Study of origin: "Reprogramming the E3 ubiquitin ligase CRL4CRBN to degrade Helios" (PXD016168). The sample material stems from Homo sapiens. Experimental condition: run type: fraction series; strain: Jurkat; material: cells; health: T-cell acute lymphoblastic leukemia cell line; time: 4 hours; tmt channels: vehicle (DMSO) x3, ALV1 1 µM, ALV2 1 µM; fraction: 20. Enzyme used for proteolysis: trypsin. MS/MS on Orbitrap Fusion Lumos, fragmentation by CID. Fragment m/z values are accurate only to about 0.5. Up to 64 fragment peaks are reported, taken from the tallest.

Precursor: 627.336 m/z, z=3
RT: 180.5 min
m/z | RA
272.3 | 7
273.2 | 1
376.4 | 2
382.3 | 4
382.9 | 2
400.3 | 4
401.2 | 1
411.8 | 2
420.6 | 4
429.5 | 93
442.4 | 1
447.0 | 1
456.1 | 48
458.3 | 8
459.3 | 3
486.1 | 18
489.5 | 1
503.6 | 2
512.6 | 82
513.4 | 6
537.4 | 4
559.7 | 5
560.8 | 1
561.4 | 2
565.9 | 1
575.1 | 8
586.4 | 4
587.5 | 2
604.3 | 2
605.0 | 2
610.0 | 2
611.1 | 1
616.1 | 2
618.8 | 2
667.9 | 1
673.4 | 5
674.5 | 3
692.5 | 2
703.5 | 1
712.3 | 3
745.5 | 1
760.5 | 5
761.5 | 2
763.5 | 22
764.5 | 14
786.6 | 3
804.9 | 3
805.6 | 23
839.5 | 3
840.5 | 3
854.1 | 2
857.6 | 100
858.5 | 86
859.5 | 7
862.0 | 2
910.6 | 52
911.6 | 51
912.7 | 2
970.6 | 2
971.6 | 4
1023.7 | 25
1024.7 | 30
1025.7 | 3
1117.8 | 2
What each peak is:
| m/z | ion |
|---|---|
| 272.3 | y2 +PR |
| 458.3 | y3 +W |
| 586.4 | y4 +Q |
| 673.4 | y5 +S |
| 760.5 | y6 +S |
| 857.6 | y7 +P |
| 429.5 | y7^2 |
| 970.6 | y8 +L |
| 486.1 | y8^2 |
| 763.5 | b5 |
| 910.6 | b6 +F |
| 456.1 | b6^2 |
| 1023.7 | b7 +L |
| 512.6 | b7^2 |
| 839.5 | y7-H2O |
| 840.5 | y7-NH3 |
| 587.5 | y4+i |
| 761.5 | y6+i |
| 764.5 | b5+i |
Leading candidate: (+229.16)-LYEGAFLPSSQWPR - high
Mods: a TMT 6/10/11-plex tag on the N-terminus
Molecular formula: C86[13C]4H131N20[15N]O23
Calculated monoisotopic mass: 1878.9831 Da
Share of listed intensity explained: 62%
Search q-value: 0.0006